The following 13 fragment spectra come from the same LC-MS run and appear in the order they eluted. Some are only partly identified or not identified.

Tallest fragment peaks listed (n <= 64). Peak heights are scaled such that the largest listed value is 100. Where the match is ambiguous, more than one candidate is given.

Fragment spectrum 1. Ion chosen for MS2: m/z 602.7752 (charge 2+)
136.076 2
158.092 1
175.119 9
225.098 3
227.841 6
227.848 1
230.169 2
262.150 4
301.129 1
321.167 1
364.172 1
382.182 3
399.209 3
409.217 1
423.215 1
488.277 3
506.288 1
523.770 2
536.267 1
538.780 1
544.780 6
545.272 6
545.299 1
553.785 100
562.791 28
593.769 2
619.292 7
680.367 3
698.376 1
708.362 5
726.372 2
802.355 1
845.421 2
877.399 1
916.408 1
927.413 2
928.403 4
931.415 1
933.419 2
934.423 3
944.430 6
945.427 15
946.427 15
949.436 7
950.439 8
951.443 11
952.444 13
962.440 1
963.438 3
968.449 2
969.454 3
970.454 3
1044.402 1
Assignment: [TMTpro]-GGS[Phospho]GYHSR 99%
Monoisotopic mass: 1203.5358 Da; Protein match: Serine/arginine repetitive matrix protein 2 (SRRM2, Q9UQ35); Protein positions: 1816-1823; Measured neutral mass: 1203.536 Da; Stretches of unproven order: G1-S3, G4-Y5
Annotation: 553.785 (precursor-H3PO4^2+), 175.119 (y1), 619.292 (y5), 708.362 (b5-H3PO4), 262.150 (y2), 399.209 (y3), 382.182 (y3-NH3), 488.277 (b3-H3PO4), 225.098 (internal-HS), 593.769 (precursor-H2O^2+), 845.421 (b6-H3PO4), 136.076 (imm Y), 158.092 (y1-NH3), 301.129 (internal-YH), 423.215 (b6-H3PO4^2+), 545.299 (b4-H3PO4)

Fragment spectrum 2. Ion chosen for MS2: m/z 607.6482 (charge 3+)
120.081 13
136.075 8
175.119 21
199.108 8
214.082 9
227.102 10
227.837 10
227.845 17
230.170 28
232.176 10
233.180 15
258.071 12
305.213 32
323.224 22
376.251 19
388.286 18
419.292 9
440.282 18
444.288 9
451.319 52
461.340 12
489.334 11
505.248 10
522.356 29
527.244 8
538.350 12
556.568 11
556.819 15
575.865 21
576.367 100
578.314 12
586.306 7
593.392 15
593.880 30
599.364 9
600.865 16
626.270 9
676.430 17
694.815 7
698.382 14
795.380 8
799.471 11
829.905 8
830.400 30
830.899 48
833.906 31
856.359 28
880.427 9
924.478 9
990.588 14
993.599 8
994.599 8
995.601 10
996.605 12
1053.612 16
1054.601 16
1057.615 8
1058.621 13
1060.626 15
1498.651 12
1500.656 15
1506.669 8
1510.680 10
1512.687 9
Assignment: [TMTpro]-RFEC[Carbamidomethyl]PEC[Carbamidomethyl]SK[TMTpro] 90%
Monoisotopic mass: 1819.9206 Da; Protein match: Transcription factor Sp4 (SP4, Q02446); Protein positions: 706-714; Measured neutral mass: 1819.923 Da; Stretches of unproven order: R1-C4, P5-E6
Annotation: 451.319 (y1), 305.213 (cleaved tag), 698.382 (y3), 120.081 (imm F), 538.350 (y2), 924.478 (y5), 880.427 (b4-NH3)

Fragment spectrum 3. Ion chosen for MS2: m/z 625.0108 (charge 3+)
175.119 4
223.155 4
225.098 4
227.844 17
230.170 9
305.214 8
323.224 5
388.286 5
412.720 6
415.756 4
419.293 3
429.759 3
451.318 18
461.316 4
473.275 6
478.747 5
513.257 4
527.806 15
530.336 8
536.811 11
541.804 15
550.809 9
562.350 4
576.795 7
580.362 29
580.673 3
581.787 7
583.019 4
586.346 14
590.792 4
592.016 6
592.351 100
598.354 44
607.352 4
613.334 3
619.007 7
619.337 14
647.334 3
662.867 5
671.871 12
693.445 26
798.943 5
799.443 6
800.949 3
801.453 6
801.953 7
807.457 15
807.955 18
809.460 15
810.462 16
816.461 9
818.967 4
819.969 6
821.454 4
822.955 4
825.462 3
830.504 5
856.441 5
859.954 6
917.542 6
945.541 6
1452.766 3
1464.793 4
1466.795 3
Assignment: [TMTpro]-RS[Phospho]LTNSHLEK[TMTpro] 85%; or [TMTpro]-RSLT[Phospho]NSHLEK[TMTpro] 10%
Localization is not certain.
Monoisotopic mass: 1872.0116 Da; Protein match: Sodium-coupled neutral amino acid symporter 1 (SLC38A1, Q9H2H9); Protein positions: 51-60; Measured neutral mass: 1872.011 Da; Stretches of unproven order: S2-N5
Annotation under the best match: 592.351 (precursor-H3PO4^3+), 580.362 (y2), 693.445 (y3), 451.318 (y1), 541.804 (b7-H3PO4^2+), 619.337 (precursor-NH3^3+), 305.214 (cleaved tag), 530.336 (b2-H3PO4), 619.007 (precursor-H2O^3+), 581.787 (b7-H2O^2+), 917.542 (y5), 945.541 (b6-H3PO4), 473.275 (b6-H3PO4^2+), 412.720 (b4-H2O^2+), 662.867 (b9-H3PO4^2+), 830.504 (y4), 478.747 (b5^2+), 513.257 (b6-H2O^2+), 225.098 (internal-SH), 415.756 (y4^2+), 590.792 (b7^2+), 562.350 (y2-H2O), 461.316 (b1), 429.759 (b5-H3PO4^2+), 647.334 (b8^2+)

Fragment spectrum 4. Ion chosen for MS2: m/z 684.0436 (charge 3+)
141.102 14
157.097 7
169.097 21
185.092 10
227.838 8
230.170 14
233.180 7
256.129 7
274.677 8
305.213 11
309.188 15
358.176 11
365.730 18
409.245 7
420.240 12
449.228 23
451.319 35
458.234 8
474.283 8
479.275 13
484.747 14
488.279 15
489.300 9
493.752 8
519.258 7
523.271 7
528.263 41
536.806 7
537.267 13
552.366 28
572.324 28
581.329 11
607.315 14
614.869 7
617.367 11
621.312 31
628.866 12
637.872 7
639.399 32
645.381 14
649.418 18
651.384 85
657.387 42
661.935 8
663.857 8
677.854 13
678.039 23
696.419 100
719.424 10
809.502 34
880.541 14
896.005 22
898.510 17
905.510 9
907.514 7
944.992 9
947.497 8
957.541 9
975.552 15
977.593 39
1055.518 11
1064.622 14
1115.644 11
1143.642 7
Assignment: [TMTpro]-SRS[Phospho]LSASPALGSTK[TMTpro] 80%; or [TMTpro]-S[Phospho]RSLSASPALGSTK[TMTpro] 15%
Localization is not certain.
Protein match: NAD kinase (NADK, O95544); Protein positions: 44-57; Measured neutral mass: 2049.109 Da
Annotation under the best match: 696.419 (y4), 651.384 (precursor-H3PO4^3+), 528.263 (b7-H2O^2+), 977.593 (y7), 451.319 (y1), 809.502 (y5), 639.399 (y3), 621.312 (b9^2+), 552.366 (y2), 572.324 (b9-H3PO4^2+), 449.228 (b5-H2O^2+), 678.039 (precursor-H2O^3+), 169.097 (internal-PA), 365.730 (b4-H3PO4^2+), 309.188 (b3-H3PO4^2+), 488.279 (b7-H3PO4^2+), 975.552 (b7-H3PO4), 880.541 (y6), 484.747 (b6-H2O^2+), 141.102 (internal-PA-CO), 1064.622 (y8), 677.854 (b10^2+), 537.267 (b7^2+), 628.866 (b10-H3PO4^2+), 305.213 (cleaved tag), 617.367 (b3-H3PO4), 1055.518 (b7-H2O), 358.176 (b3^2+), 185.092 (internal-SP), 489.300 (y7^2+), 458.234 (b5^2+), 274.677 (b2^2+), 493.752 (b6^2+), 536.806 (b8-H3PO4^2+), 157.097 (internal-SP-CO), 409.245 (b5-H3PO4^2+), 1143.642 (b9-H3PO4), 256.129 (internal-ASP)

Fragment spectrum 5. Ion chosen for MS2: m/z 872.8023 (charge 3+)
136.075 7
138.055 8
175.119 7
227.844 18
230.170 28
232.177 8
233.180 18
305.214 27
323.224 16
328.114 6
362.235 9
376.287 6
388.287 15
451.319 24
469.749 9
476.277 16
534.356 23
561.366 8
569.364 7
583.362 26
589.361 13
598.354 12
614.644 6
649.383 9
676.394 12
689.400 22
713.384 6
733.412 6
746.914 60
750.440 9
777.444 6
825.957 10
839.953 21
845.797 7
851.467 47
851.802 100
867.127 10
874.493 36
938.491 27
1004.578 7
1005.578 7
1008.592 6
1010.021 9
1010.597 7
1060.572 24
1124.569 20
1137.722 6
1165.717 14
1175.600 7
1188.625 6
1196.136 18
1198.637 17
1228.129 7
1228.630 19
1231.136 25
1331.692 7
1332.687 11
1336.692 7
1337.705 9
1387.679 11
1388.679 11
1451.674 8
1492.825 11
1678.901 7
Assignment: [TMTpro]-GNLSGK[TMTpro]PDDWPQDM[Oxidation]K[TMTpro] 99%
Monoisotopic mass: 2615.3835 Da; Protein match: Leukocyte receptor cluster member 8 (LENG8, Q96PV6); Protein positions: 280-294; Measured neutral mass: 2615.385 Da; Stretches of unproven order: P7-D8, P11-Q12
Annotation: 851.802 (precursor-CH4SO^3+ isotope), 746.914 (b9^2+), 851.467 (precursor-CH4SO^3+), 874.493 (y5-CH4SO), 305.214 (cleaved tag), 938.491 (y5), 583.362 (b6^2+), 1060.572 (y6-CH4SO), 451.319 (y1), 534.356 (y2-CH4SO), 689.400 (b8^2+), 839.953 (b10^2+), 1124.569 (y6), 476.277 (b2), 1165.717 (b6), 589.361 (b3), 676.394 (b4), 598.354 (y2), 1388.679 (y9-CH4SO isotope), 1387.679 (y9-CH4SO), 1492.825 (b9), 867.127 (precursor-NH3^3+), 649.383 (y3-CH4SO), 469.749 (y5^2+), 362.235 (b1), 1010.021 (b13^2+), 1451.674 (y9), 561.366 (a3), 1175.600 (y7-CH4SO), 1678.901 (b10), 733.412 (b5), 328.114 (internal-PDD), 1137.722 (a6), 713.384 (y3), 777.444 (y4-CH4SO)

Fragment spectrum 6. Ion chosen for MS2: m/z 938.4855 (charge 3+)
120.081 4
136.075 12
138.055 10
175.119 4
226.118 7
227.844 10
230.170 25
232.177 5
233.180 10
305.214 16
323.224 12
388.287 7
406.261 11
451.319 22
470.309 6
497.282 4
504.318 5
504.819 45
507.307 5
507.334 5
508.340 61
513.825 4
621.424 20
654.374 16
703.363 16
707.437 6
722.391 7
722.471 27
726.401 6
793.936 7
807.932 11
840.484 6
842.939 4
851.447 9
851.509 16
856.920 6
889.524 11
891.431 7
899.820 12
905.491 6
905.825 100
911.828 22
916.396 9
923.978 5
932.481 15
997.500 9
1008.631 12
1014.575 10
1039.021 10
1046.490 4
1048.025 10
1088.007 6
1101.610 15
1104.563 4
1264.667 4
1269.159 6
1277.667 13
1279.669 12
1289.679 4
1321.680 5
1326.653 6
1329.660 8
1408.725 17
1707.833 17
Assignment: [TMTpro]-TTK[TMTpro]S[Phospho]PSDSGYSYETIGK[TMTpro] 98%
Monoisotopic mass: 2812.4354 Da; Protein match: Microtubule-associated protein 1B (MAP1B, P46821); Protein positions: 1912-1928; Measured neutral mass: 2812.435 Da; Stretches of unproven order: P5-D7, S8-G9
Annotation: 905.825 (precursor-H3PO4^3+), 508.340 (y2), 504.819 (b4-H3PO4^2+), 722.471 (y4), 451.319 (y1), 621.424 (y3), 1408.725 (y10), 1707.833 (y13), 703.363 (b7^2+), 305.214 (cleaved tag), 654.374 (b7-H3PO4^2+), 851.509 (y5), 932.481 (precursor-H2O^3+), 1101.610 (y7), 136.075 (imm Y), 1008.631 (b4-H3PO4), 406.261 (b1), 807.932 (b10-H3PO4^2+), 1014.575 (y6), 1048.025 (b14-H3PO4^2+), 851.447 (b11-H3PO4^2+), 997.500 (b13-H3PO4^2+), 891.431 (b11-H2O^2+), 470.309 (b3^2+), 856.920 (b10^2+), 1088.007 (b14-H2O^2+), 726.401 (b9-H3PO4^2+), 507.307 (b2), 1264.667 (y8), 1046.490 (b13^2+), 1104.563 (b15-H3PO4^2+)

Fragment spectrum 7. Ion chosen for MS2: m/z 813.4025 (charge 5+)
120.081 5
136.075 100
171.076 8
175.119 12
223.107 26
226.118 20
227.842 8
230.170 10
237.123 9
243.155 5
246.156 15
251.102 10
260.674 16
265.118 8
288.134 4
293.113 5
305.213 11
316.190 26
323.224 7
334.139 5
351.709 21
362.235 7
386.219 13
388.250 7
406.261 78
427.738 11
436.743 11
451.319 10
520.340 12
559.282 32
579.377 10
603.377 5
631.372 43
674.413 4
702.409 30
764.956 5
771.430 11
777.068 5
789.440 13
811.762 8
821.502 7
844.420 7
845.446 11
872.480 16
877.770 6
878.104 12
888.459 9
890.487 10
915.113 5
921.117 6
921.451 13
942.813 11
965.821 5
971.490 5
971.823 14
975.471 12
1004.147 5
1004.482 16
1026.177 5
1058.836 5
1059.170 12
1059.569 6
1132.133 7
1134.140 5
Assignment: [TMTpro]-TPQASTYSYETSDLC[Carbamidomethyl]YTAEK[TMTpro]K[TMTpro]S[Phospho]PSEAR 30%; or [TMTpro]-TPQASTYS[Phospho]YETSDLC[Carbamidomethyl]YTAEK[TMTpro]K[TMTpro]SPSEAR 20%; or [TMTpro]-TPQASTYSYETS[Phospho]DLC[Carbamidomethyl]YTAEK[TMTpro]K[TMTpro]SPSEAR 15%; or [TMTpro]-TPQASTYSYET[Phospho]SDLC[Carbamidomethyl]YTAEK[TMTpro]K[TMTpro]SPSEAR 5%
Localization is not certain.
Measured neutral mass: 4061.976 Da
Annotation under the best match: 136.075 (imm Y), 406.261 (b1), 631.372 (b3), 559.282 (y5), 702.409 (b4), 223.107 (y4-NH3^2+), 226.118 (internal-PQ), 872.480 (b6-H2O), 246.156 (y2), 789.440 (b5), 175.119 (y1), 878.104 (y17^3+ isotope), 305.213 (cleaved tag), 771.430 (b5-H2O), 890.487 (b6), 251.102 (internal-YS), 237.123 (internal-TY-CO), 265.118 (internal-TY), 877.770 (y17^3+), 603.377 (a3), 293.113 (internal-YE), 1004.147 (y20^3+), 674.413 (a4)

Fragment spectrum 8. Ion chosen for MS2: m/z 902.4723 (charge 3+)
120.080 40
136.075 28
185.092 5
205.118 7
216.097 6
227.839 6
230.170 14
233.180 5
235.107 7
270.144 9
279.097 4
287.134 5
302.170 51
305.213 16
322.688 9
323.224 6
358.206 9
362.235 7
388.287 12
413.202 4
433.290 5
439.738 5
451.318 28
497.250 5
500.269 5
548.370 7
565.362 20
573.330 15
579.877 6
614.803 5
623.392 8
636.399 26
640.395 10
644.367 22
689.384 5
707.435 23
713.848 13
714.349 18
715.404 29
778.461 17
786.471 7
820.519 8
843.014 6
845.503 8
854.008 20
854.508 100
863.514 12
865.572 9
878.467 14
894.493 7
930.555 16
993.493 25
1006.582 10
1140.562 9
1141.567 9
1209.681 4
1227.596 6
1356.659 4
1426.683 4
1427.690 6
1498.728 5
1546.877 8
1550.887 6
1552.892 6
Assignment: [TMTpro]-GPNAAYDFSQAATTGELAANK[TMTpro] 99%
Monoisotopic mass: 2704.3954 Da; Protein match: Melanoma-associated antigen D1 (MAGED1, Q9Y5V3); Protein positions: 121-141; Measured neutral mass: 2704.395 Da; Stretches of unproven order: P2-N3, Q10-A11, A12-T14, G15-E16
Annotation: 120.080 (imm F), 715.404 (b5), 136.075 (imm Y), 451.318 (y1), 636.399 (y3), 993.493 (b7), 707.435 (y4), 644.367 (b4), 565.362 (y2), 305.213 (cleaved tag), 573.330 (b3), 878.467 (b6), 1006.582 (y7), 1141.567 (b8 isotope), 1140.562 (b8), 820.519 (y5), 362.235 (b1), 1427.690 (b11 isotope), 1227.596 (b9), 287.134 (internal-SQA), 1426.683 (b11)

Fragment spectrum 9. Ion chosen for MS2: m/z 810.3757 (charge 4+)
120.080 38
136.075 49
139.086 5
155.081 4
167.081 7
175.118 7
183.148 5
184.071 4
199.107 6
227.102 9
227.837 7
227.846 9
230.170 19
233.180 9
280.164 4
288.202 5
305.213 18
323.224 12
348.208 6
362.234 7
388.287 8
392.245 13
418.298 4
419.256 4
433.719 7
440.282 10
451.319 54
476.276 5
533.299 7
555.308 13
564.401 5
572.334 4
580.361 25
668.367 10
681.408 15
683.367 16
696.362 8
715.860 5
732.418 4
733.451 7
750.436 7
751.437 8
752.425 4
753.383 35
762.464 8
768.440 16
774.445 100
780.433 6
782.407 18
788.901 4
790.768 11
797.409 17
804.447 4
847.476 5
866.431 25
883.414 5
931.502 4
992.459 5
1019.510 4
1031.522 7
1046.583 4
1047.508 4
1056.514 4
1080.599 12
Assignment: [TMTpro]-SYQNS[Phospho]PSS[Phospho]DDGIRPLPEYSTEK[TMTpro] 50%; or [TMTpro]-SYQNS[Phospho]PS[Phospho]SDDGIRPLPEYSTEK[TMTpro] 50%
Localization is not certain.
Protein match: Mediator of RNA polymerase II transcription subunit 1 (MED1, Q15648); Protein positions: 1475-1496; Measured neutral mass: 3237.474 Da
Annotation under the best match: 451.319 (y1), 136.075 (imm Y), 866.431 (b5-H3PO4), 580.361 (y2), 305.213 (cleaved tag), 797.409 (b4), 768.440 (y4), 683.367 (b3), 681.408 (y3), 392.245 (b1), 555.308 (b2), 750.436 (y4-H2O), 847.476 (y12^2+), 992.459 (b15-H3PO4^2+), 931.502 (y5)

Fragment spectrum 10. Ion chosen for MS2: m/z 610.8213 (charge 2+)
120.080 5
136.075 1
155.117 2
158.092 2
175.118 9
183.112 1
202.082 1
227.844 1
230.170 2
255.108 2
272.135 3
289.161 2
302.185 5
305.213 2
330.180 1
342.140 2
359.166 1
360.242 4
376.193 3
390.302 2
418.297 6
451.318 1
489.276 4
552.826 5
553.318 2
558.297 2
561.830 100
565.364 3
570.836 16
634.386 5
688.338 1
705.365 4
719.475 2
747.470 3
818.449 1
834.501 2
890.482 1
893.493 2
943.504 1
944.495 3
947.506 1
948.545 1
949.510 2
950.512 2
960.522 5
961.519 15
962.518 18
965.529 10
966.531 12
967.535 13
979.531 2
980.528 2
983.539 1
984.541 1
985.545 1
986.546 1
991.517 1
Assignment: [TMTpro]-LFS[Phospho]ISNR 98%
Monoisotopic mass: 1219.6287 Da; Protein match: G-protein coupled receptor 161 (GPR161, Q8N6U8); Protein positions: 358-364; Measured neutral mass: 1219.628 Da; Stretches of unproven order: none
Annotation: 561.830 (precursor-H3PO4^2+), 175.118 (y1), 418.297 (b1), 120.080 (imm F), 634.386 (b3-H3PO4), 489.276 (y4), 705.365 (y6-H3PO4), 747.470 (b4-H3PO4), 272.135 (y2-NH3), 376.193 (y3), 565.364 (b2), 158.092 (y1-NH3), 390.302 (a1), 305.213 (cleaved tag), 834.501 (b5-H3PO4), 558.297 (y5-H3PO4), 289.161 (y2), 359.166 (y3-NH3), 948.545 (b6-H3PO4), 202.082 (internal-SN)

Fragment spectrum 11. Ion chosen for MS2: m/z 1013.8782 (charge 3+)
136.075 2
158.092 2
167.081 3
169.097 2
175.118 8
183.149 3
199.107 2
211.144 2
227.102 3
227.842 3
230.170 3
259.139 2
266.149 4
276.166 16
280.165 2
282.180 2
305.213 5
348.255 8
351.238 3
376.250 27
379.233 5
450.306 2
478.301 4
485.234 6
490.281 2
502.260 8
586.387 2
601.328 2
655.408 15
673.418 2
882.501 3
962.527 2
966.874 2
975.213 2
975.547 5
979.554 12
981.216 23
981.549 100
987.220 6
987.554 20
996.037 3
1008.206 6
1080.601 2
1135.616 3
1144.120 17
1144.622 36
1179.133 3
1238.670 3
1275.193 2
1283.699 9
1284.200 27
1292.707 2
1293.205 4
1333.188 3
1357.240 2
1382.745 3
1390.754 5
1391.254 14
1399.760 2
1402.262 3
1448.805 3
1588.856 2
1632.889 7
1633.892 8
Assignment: [TMTpro]-APLS[Phospho]PSLNSRPSPISATPPALVPETR 80%; or [TMTpro]-APLSPS[Phospho]LNSRPSPISATPPALVPETR 10%; or [TMTpro]-APLSPSLNS[Phospho]RPSPISATPPALVPETR 5%
Localization is not certain.
Protein match: F-box only protein 42 (FBXO42, Q6P3S6); Protein positions: 362-387; Measured neutral mass: 3038.613 Da
Annotation under the best match: 1144.622 (y22^2+ isotope), 376.250 (b1), 1284.200 (y25-H3PO4^2+ isotope), 981.216 (precursor-H3PO4^3+), 1144.120 (y22^2+), 276.166 (y2), 655.408 (b4-H3PO4), 979.554 (y9), 1283.699 (y25-H3PO4^2+), 1633.892 (y16 isotope), 348.255 (a1), 175.118 (y1), 502.260 (y4), 1632.889 (y16), 1008.206 (precursor-NH3^3+), 485.234 (y4-NH3), 379.233 (internal-PPAL), 305.213 (cleaved tag), 266.149 (internal-PPA), 478.301 (internal-PPALV), 1135.616 (y22-NH3^2+), 1238.670 (y12), 1448.805 (y14), 882.501 (y8), 1080.601 (y10), 259.139 (y2-NH3), 601.328 (y5), 586.387 (b3), 490.281 (y9^2+), 158.092 (y1-NH3), 962.527 (y9-NH3), 282.180 (internal-PAL)

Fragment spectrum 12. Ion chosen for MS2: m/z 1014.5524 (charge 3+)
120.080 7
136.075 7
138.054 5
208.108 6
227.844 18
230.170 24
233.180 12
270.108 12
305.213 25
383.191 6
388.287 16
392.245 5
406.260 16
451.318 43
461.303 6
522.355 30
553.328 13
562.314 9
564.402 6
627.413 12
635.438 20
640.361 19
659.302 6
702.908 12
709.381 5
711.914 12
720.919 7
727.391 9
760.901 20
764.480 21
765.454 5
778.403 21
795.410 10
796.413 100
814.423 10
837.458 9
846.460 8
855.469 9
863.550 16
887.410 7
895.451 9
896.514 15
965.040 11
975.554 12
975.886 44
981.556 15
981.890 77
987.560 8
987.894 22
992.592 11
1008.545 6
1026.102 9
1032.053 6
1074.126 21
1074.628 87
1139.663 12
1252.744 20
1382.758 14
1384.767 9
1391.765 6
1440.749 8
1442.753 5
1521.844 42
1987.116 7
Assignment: [TMTpro]-TFSSS[Phospho]PPK[TMTpro]PGDIFEVELAK[TMTpro] 98%
Monoisotopic mass: 3040.6344 Da; Protein match: Tyrosine-protein phosphatase non-receptor type 13 (PTPN13, Q12923); Protein positions: 1355-1373; Measured neutral mass: 3040.635 Da; Stretches of unproven order: P7-K8, P9-D11
Annotation: 796.413 (b5-H3PO4), 1074.628 (y14^2+), 981.890 (precursor-H3PO4^3+), 451.318 (y1), 1521.844 (y11), 522.355 (y2), 305.213 (cleaved tag), 764.480 (y4), 635.438 (y3), 760.901 (b8^2+), 1252.744 (y8), 640.361 (b3), 863.550 (y5), 406.260 (b1), 896.514 (internal-PPK[TMTpro]PGD), 553.328 (b2), 270.108 (internal-PGD), 711.914 (b8-H3PO4^2+), 1139.663 (y7), 627.413 (internal-PPK[TMTpro]), 992.592 (y6), 895.451 (b11^2+), 727.391 (b4), 1026.102 (y13^2+), 846.460 (b11-H3PO4^2+), 120.080 (imm F), 1008.545 (precursor-H2O^3+), 383.191 (internal-PGDI), 659.302 (internal-PGDIFE), 709.381 (b4-H2O)

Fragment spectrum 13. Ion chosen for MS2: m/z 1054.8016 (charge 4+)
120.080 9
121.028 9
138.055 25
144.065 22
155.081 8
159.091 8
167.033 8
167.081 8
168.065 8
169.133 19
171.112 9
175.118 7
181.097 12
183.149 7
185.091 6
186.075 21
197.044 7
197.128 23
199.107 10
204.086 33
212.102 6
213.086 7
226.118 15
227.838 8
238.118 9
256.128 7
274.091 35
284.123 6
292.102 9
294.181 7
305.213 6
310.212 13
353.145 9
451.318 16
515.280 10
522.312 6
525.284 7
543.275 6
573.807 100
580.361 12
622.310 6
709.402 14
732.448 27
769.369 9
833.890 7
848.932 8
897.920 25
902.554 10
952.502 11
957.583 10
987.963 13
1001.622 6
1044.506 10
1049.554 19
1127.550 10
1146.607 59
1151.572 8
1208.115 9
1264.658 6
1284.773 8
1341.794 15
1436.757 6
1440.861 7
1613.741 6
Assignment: [TMTpro]-RGSLQAY[Phospho]TFEEQPTLPVLLPTSSGLPPGWEEK[TMTpro] 40%; or [TMTpro]-RGS[Phospho]LQAYTFEEQPTLPVLLPTSSGLPPGWEEK[TMTpro] 35%; or [TMTpro]-RGSLQAYT[Phospho]FEEQPTLPVLLPTSSGLPPGWEEK[TMTpro] 15%
Localization is not certain.
Protein match: E3 ubiquitin-protein ligase NEDD4 (NEDD4, P46934); Protein positions: 745-776; Measured neutral mass: 4215.177 Da
Annotation under the best match: 573.807 (y7^2+), 1146.607 (y7), 897.920 (b12^2+), 197.128 (internal-PV), 1049.554 (y6), 169.133 (internal-PV-CO), 451.318 (y1), 226.118 (internal-QP), 709.402 (y3), 310.212 (internal-LPV), 987.963 (b14-H2O^2+), 580.361 (y2), 181.097 (internal-PT-H2O), 952.502 (y5), 1044.506 (b15-H2O^2+), 199.107 (internal-PT), 171.112 (internal-GL), 769.369 (b10^2+), 120.080 (imm F), 1208.115 (b18^2+), 155.081 (internal-PG), 159.091 (imm W), 1151.572 (b17^2+), 294.181 (b3-H2O^2+), 525.284 (y6^2+), 833.890 (b11^2+), 1264.658 (b19^2+), 305.213 (cleaved tag), 543.275 (internal-PTSSGL), 622.310 (b8-H2O^2+)

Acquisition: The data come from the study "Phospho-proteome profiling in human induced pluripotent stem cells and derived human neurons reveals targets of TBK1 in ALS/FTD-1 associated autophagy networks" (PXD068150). The specimen is from Homo sapiens. Conditions of this sample: method: TMTpro 18-plex, Orbitrap HCD MS2. The protein sample was treated with trypsin for digestion. Dissociation method: HCD.